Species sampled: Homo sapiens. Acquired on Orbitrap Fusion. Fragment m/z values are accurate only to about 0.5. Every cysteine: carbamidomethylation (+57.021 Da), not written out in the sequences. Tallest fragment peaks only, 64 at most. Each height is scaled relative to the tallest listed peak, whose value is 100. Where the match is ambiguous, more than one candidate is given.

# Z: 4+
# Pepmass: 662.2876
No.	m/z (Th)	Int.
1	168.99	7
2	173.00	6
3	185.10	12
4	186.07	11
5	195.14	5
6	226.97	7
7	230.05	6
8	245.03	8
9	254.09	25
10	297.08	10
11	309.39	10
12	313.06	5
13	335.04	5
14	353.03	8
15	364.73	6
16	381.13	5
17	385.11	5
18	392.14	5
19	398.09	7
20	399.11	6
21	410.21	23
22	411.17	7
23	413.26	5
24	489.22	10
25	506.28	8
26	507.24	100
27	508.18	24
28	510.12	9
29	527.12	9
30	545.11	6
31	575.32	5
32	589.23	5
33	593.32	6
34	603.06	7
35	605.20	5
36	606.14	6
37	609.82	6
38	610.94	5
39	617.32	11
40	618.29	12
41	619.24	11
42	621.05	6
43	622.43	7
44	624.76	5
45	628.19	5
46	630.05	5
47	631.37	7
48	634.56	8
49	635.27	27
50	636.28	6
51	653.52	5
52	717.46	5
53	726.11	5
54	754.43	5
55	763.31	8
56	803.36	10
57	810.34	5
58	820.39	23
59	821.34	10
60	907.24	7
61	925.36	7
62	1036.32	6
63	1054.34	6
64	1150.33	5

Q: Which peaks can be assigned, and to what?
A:
y(1)	185.10
y(2)	313.06
y(3)	410.21
y(4)	507.24
y(4)^2+	254.09
y(5)	635.27
y(6)	763.31
y(7)	820.39
b(2)	245.03
b(5)	545.11
b(8)	925.36
b(9)	1054.34
y(4)-H2O	489.22
y(5)-H2O	617.32
y(5)-NH3	618.29
y(7)-NH3	803.36
b(4)-H2O	398.09
b(5)-H2O	527.12
b(9)-H2O	1036.32
y(3) M+1	411.17
y(4) M+1	508.18
y(5) M+1	636.28
y(7) M+1	821.34

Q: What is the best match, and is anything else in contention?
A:
#1 EDGNEEDK(+8.01)ENQGDETQGQQPPQR(+10.01) | 99%

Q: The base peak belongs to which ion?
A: The ion observed at m/z 507.24 is y(4). It represents the last 4 residues (PPQR), charge 1+.

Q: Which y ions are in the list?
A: y1, y2, y3, y4, y5, y6 and y7.

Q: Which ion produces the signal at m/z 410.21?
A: m/z 410.21 corresponds to y(3), i.e. the last 3 residues (PQR), charge 1+.

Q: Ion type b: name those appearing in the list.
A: b2, b5, b8 and b9.